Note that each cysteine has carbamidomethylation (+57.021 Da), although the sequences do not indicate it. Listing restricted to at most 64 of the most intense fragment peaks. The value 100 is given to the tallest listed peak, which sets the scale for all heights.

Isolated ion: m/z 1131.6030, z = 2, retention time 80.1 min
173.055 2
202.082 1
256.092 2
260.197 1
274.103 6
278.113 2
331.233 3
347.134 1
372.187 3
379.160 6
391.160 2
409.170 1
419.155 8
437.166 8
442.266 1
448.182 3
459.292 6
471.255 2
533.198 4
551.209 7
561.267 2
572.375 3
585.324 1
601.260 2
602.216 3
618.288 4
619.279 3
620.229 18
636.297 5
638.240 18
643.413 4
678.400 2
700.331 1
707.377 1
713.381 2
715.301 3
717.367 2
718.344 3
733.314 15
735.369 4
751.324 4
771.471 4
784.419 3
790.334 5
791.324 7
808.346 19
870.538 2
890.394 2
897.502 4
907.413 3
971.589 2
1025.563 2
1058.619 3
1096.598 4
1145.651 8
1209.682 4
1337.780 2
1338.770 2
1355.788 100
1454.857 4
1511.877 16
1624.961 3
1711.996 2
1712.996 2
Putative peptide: [+43.0058]-ETYNSLGVPISSTVQAIQAIK (confidence 85%)
Mods: carbamylation on the N-terminus
Explained intensity: 84%
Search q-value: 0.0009
From protein: Allophycocyanin beta chain (apcB, Q01952)
Measured neutral mass: 2261.191 Da
Order taken from the database: P9-I10, I20-K21
Ion assignments:
173.055 2 b1
202.082 1 int NS
256.092 2 b2-H2O
260.197 1 y2
274.103 6 b2
278.113 2 int YN
331.233 3 y3
347.134 1 ?
372.187 3 int NSLG
379.160 6 int TYN
391.160 2 ?
409.170 1 a3
419.155 8 b3-H2O
437.166 8 b3
442.266 1 y4-NH3
448.182 3 ?
459.292 6 y4
471.255 2 ?
533.198 4 b4-H2O
551.209 7 b4
561.267 2 ?
572.375 3 y5
585.324 1 int PISSTV
601.260 2 ?
602.216 3 ?
618.288 4 ?
619.279 3 ?
620.229 18 b5-H2O
636.297 5 ?
638.240 18 b5
643.413 4 y6
678.400 2 y13++
700.331 1 ?
707.377 1 ?
713.381 2 ?
715.301 3 ?
717.367 2 ?
718.344 3 ?
733.314 15 b6-H2O
735.369 4 ?
751.324 4 b6
771.471 4 y7
784.419 3 ?
790.334 5 b7-H2O
791.324 7 b7-NH3
808.346 19 b7
870.538 2 y8
890.394 2 b8-NH3
897.502 4 ?
907.413 3 b8
971.589 2 y9
1025.563 2 ?
1058.619 3 y10
1096.598 4 ?
1145.651 8 y11
1209.682 4 ?
1337.780 2 y13-H2O
1338.770 2 y13-NH3
1355.788 100 y13
1454.857 4 y14
1511.877 16 y15
1624.961 3 y16
1711.996 2 y17
1712.996 2 y17 iso1

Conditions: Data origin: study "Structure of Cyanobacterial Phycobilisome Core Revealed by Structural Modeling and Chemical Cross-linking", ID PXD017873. This sample is of Synechocystis sp. PCC 6803 substr. GT-S origin. The sample: treatment: BS3 chemical cross-linking. Proteins were subjected to digestion with trypsin. For these measurements the instrument was Q Exactive HF.